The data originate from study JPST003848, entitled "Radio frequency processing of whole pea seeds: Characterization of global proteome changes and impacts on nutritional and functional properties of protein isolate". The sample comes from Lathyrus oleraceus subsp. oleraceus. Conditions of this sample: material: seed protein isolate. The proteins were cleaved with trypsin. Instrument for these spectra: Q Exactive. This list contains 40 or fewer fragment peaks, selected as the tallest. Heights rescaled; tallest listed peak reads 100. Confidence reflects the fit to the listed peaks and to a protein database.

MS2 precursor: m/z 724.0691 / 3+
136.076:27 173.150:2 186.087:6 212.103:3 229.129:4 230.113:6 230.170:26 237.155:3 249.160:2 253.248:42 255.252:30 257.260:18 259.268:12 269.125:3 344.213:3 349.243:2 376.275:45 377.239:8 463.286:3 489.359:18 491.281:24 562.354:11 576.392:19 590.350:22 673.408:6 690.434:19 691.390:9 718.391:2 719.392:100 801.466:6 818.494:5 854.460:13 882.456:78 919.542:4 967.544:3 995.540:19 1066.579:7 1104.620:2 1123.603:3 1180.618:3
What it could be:
- [TMT6plex]-FNVEYIAGGATQNSIK[TMT6plex] (high, 99%)
PTMs: a TMT 6/10/11-plex tag on the N-terminus and a TMT 6/10/11-plex tag on K16; Calculated mass: 2169.1836 Da; Mass error: +0.9 ppm; Matched intensity: 79%; Bonds covered: 15 of 15; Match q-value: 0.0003; From protein: Adenosine kinase (KIW84_061963, A0A9D5A7P3); Species: Pisum sativum; Observed mass: 2169.185 Da; Residues whose order the peaks leave open: none
Fragment assignments:
mz,ion
136.076,Imm-Y
186.087,internal AGG
212.103,internal TQ-H2O
230.113,internal TQ
230.170,whole tag
349.243,a1
376.275,y1
377.239,b1
463.286,a2
489.359,y2
491.281,b2
562.354,a3
576.392,y3
590.350,b3
673.408,y4-NH3
690.434,y4
718.391,parent-NH3 3+
719.392,b4
801.466,y5-NH3
818.494,y5
854.460,a5
882.456,b5
919.542,y6
967.544,a6
995.540,b6
1066.579,b7
1104.620,y9
1123.603,b8
1180.618,b9